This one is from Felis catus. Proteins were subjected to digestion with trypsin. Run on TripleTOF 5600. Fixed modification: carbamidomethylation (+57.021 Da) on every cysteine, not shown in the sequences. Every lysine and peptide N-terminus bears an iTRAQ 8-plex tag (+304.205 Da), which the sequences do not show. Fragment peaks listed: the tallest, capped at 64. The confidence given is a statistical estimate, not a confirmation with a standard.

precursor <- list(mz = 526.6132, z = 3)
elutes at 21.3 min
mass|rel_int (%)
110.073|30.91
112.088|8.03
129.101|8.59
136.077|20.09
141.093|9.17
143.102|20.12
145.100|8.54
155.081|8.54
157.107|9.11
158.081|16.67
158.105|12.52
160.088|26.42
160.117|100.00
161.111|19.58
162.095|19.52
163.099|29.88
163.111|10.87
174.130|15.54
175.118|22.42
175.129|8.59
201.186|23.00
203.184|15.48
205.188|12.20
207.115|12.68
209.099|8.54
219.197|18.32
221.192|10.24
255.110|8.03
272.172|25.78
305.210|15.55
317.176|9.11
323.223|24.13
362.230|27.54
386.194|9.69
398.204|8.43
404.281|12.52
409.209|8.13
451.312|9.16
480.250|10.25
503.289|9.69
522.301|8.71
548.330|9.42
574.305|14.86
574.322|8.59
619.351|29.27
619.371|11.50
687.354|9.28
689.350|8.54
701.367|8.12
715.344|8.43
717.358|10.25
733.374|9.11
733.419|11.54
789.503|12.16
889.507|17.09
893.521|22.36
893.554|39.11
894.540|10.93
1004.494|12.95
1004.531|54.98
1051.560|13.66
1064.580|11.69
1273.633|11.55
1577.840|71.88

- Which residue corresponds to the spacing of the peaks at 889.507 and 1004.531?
  Taking the difference yields 115.024, in agreement with aspartate (D), residue mass 115.027.

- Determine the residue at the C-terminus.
  Arginine, written R.

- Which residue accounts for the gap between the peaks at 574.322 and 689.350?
  Here the gap is 115.028, a match for aspartate (D) with its residue mass of 115.027.

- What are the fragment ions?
  175.118: y1, 522.301: y4, 619.351: y5, 889.507: y7, 1004.531: y8, 362.230: b1, 574.322: b3, 689.350: b4, 480.250: b6++, 1577.840: p, 112.088: Imm-R-NH3

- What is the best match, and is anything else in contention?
  GPDDRNPISFR
P(correct): 0.99

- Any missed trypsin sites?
  1 missed, following R5.

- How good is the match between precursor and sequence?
  Calc. m/z 526.6161, error -5.5 ppm.